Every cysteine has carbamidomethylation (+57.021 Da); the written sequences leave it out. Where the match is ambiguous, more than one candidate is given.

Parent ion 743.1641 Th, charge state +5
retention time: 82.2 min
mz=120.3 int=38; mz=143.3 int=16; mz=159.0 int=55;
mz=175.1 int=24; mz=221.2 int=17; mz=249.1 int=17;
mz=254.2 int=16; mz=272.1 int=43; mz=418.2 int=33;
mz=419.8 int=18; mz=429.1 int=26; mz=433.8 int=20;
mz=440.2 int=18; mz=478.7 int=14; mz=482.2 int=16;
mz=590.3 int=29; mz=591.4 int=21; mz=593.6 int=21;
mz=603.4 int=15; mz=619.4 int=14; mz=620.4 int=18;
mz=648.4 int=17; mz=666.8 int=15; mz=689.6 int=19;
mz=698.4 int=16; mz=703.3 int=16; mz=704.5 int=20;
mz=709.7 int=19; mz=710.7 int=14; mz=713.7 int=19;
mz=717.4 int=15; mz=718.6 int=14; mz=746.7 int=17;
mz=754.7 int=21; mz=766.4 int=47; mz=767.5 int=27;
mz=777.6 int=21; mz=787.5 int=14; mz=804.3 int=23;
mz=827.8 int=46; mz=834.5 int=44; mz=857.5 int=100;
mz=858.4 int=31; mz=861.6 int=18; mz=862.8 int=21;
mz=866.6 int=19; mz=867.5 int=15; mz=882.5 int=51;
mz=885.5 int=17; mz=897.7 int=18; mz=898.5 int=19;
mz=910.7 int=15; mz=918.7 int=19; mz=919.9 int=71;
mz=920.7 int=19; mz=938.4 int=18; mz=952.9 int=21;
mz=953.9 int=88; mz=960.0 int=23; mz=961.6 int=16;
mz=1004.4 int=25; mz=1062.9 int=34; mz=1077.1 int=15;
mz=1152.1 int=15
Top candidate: FQAAHPDVPVWTAAIDSHLNDHGYIVPGLGDAGDR
Conf.: 90%
Could also be: none in contention
Explained intensity: 38%
Backbone bonds with an ion: 10 of 34
Protein match: Uracil phosphoribosyltransferase (upp, A0A1P8QWE4)
Precursor neutral mass: 3710.784 Da
Order not shown by the fragments: F1-V8, V10-A14, I15-S17, H18-G23, Y24-I25, P27-G28, G30-D34
Assignments: 120.3 immonium F | 159.0 immonium W | 175.1 y1 | 418.2 y4 or b4 | 433.8 b8++ | 482.2 b9++ | 590.3 y6 | 703.3 y7 | 746.7 b14++ | 827.8 b23+++ | 857.5 y9 | 858.4 y9 isotope | 866.6 b8 | 919.9 b25+++ | 953.9 y18++ | 1077.1 b20-H2O++

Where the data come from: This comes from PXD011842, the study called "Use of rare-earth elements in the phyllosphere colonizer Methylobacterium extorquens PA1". The sample was taken from Methylorubrum extorquens PA1. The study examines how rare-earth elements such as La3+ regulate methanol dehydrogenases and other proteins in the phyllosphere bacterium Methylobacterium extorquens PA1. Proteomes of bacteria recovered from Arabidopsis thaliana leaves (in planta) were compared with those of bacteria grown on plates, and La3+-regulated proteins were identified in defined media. Sample details: strain: PA1; material: bacterial cells. Protease: trypsin. Mass spectrometer: Orbitrap Fusion. Fragmentation method: HCD. Fragment masses are of low resolution, good to about 0.5 m/z.